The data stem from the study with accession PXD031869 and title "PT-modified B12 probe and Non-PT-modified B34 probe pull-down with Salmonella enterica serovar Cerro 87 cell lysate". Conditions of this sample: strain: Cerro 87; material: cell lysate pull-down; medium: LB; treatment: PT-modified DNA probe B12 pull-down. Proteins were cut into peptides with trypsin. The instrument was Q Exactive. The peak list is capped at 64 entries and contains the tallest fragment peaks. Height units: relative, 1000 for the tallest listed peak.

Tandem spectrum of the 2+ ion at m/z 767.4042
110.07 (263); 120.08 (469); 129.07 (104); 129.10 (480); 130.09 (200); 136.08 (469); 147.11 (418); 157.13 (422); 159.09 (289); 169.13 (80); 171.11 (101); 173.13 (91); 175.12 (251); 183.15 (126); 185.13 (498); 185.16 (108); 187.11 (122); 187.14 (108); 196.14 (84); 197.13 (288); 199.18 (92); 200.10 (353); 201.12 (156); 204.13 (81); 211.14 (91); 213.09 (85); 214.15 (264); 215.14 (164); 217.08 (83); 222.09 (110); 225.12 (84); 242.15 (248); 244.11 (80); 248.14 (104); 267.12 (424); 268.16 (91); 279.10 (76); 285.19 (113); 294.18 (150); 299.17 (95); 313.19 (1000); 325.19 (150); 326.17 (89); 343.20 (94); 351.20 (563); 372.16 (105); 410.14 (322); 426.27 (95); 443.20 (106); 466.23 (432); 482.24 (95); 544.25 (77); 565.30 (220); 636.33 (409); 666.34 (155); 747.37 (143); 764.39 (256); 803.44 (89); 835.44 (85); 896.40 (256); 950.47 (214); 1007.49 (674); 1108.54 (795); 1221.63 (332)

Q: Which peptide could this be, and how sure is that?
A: LAQLTGWQAVDGFK
Conf.: 0.99

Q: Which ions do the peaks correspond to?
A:
y1	147.11
y2	294.18
y3	351.20
y4	466.23
y5	565.30
y6	636.33
y7	764.39
y8	950.47
y9	1007.49
y10	1108.54
y11	1221.63
b2	185.13
b3	313.19
b4	426.27
y1-H2O	129.10
y1-NH3	130.09
y7-NH3	747.37
y12-H2O++	666.34
a2	157.13
a3	285.19
internal AV	171.11
internal LT-CO	187.14
internal LT-H2O	197.13
internal AQ	200.10
internal QL-CO	214.15
internal LT	215.14
internal QL	242.15
internal GW	244.11
internal QLT-H2O	325.19
internal QLT	343.20
internal GWQ	372.16
internal GWQA	443.20
Imm-F	120.08
Imm-W	159.09

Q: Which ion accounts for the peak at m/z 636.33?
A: At m/z 636.33 the ion is y6, which denotes the last 6 residues (AVDGFK), charge 1+.